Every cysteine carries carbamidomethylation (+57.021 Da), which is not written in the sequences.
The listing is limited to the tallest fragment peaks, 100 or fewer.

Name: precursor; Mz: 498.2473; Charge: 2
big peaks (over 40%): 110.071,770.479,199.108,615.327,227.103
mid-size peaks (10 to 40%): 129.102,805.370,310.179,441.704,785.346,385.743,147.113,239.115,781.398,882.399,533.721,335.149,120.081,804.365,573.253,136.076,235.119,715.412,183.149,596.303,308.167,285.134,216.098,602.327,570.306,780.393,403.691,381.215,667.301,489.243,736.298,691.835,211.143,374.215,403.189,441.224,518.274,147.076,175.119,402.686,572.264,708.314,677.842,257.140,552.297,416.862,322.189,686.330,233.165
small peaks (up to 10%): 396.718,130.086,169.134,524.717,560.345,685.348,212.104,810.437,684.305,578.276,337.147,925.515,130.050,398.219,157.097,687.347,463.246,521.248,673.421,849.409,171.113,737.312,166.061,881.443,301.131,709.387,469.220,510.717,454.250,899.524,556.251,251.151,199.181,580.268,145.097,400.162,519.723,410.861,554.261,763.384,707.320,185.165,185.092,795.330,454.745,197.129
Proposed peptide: LPTQMDYK
Match confidence: 99%
Modified residues: none
Molecular formula: C44H70N10O14S
Precursor error: +0.7 ppm
Intensity explained: 18%
Protein match: Signal peptidase complex subunit 1 (Spcs1, Q9D958)
Location: 67-74
Taxon: Mus musculus
Peptide ends: one end was not made by the enzyme
Residues whose order the peaks leave open: M5-D6
Fragment ions: 129.102 [y1-H2O], 130.086 [y1-NH3], 136.076 [immonium Y], 147.113 [y1], 183.149 [a2], 211.143 [b2], 310.179 [y2], 441.704 [y7²⁺], 489.243 [parent-H2O²⁺], 554.261 [b5-NH3], 556.251 [y4], 684.305 [y5], 686.330 [b6], 785.346 [y6], 882.399 [y7]

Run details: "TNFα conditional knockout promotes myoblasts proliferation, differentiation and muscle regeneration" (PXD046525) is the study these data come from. The sample originates from Mus musculus. Experimental condition: material: primary myoblasts; genotype: floxed control (Tnf flox); time: 2 days differentiation; extract: cytoplasmic protein fraction. Proteins were digested with trypsin. The measurements used Orbitrap Exploris 480 as the mass spectrometer and HCD for fragmentation.